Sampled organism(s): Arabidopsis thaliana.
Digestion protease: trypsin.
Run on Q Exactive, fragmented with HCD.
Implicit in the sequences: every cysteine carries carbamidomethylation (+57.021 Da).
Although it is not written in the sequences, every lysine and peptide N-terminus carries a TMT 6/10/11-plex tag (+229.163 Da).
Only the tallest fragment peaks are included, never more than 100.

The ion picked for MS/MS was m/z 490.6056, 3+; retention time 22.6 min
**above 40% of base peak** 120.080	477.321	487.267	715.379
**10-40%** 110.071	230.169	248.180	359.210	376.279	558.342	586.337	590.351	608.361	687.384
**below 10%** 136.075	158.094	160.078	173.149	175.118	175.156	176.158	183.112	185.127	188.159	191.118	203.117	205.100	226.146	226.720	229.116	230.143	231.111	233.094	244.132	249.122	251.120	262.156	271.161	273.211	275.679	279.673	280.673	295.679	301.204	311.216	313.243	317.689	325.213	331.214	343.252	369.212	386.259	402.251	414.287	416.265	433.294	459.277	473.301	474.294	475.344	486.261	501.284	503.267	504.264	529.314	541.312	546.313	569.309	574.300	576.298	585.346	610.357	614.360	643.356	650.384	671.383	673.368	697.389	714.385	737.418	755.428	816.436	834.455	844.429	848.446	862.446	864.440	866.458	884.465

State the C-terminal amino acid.
K, lysine.

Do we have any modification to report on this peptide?
Modifications to report: none.

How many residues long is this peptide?
It has 8 residues.

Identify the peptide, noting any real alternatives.
EQVEFMTK
ID confidence: confident, 99%

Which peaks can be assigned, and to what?
- 120.080: F immonium
- 205.100: MT-CO internal
- 229.116: VE internal
- 230.169: cleaved tag
- 233.094: MT internal
- 295.679: y3-H2O++
- 331.214: a1
- 359.210: b1
- 369.212: y4-H2O++
- 459.277: a2
- 477.321: y2
- 487.267: b2
- 558.342: a3
- 569.309: b3-NH3
- 586.337: b3
- 590.351: y3-H2O
- 608.361: y3
- 687.384: a4
- 715.379: b4
- 737.418: y4-H2O
- 755.428: y4
- 834.455: a5
- 844.429: b5-H2O
- 862.446: b5
- 866.458: y5-H2O
- 884.465: y5